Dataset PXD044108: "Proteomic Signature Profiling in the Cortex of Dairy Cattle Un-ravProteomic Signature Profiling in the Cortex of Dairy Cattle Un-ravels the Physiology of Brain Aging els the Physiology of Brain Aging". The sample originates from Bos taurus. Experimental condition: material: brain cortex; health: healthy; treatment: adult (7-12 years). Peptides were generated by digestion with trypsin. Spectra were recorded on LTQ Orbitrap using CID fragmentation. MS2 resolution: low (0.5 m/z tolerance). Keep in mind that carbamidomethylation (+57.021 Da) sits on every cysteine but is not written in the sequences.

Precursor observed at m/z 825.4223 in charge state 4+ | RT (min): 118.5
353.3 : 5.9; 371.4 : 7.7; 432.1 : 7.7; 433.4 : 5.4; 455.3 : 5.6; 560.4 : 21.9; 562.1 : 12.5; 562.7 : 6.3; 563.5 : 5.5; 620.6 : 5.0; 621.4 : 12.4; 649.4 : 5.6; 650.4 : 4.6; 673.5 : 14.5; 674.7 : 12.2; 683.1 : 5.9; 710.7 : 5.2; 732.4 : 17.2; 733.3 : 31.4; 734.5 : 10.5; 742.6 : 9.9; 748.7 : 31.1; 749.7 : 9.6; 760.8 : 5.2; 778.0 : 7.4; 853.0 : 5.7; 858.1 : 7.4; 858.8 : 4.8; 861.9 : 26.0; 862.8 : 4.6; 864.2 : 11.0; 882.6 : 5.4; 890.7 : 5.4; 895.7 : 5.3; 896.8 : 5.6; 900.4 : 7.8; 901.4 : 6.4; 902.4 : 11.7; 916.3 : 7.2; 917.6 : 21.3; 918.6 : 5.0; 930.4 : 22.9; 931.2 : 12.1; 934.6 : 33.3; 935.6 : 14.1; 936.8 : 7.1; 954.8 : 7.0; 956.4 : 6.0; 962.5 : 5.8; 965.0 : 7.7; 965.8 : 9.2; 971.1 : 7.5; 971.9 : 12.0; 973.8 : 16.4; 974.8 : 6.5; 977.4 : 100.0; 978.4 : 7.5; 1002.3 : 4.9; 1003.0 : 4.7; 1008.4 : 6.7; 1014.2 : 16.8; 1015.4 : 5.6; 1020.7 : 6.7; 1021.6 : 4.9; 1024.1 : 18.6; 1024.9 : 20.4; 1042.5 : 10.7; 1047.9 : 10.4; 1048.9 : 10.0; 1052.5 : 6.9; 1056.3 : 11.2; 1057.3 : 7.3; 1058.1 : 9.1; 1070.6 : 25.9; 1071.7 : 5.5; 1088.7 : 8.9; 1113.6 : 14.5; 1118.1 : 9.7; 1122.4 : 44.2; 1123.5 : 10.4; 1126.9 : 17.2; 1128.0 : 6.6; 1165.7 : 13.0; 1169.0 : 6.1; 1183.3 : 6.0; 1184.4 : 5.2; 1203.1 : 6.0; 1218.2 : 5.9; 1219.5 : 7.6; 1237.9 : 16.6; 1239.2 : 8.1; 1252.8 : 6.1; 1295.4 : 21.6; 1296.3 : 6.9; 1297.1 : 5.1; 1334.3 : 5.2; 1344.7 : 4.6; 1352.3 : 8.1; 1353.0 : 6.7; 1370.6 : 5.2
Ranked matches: {"KIEPELDGSSPVTSHDSSTNGLINFIKQER": 0.99}
Formula: C141H228N40O51
Precursor error: +3.7 ppm
Intensity explained: 36%
Protein match: Glucose-6-phosphate isomerase (GPI, Q3ZBD7)
Protein's organism: Bos taurus
Peak assignments: y(20)(2+) 1122.4 | y(7) 934.6 | y(20)(3+) 748.7 | y(15)(2+) 861.9 | y(16)(2+) 930.4 | y(4) 560.4 | y(24)(2+) 1295.4 | y(7)-17 917.6 | y(18)(2+) 1024.1 | b(22)(2+) 1126.9 | y(23)(2+) 1237.9 | y(17)(2+) 973.8 | y(5) 673.5 | y(7) iso1 935.6 | y(21)(2+) 1165.7 | y(24)(3+) 864.2 | b(29)(3+) 1042.5 | y(8) 1047.9 | b(3) 371.4 | b(12) 1252.8 | b(23)(2+) 1183.3 | b(3)-18 353.3 | b(8) 882.6 | b(17)(2+) 890.7 | y(7)-17 iso1 918.6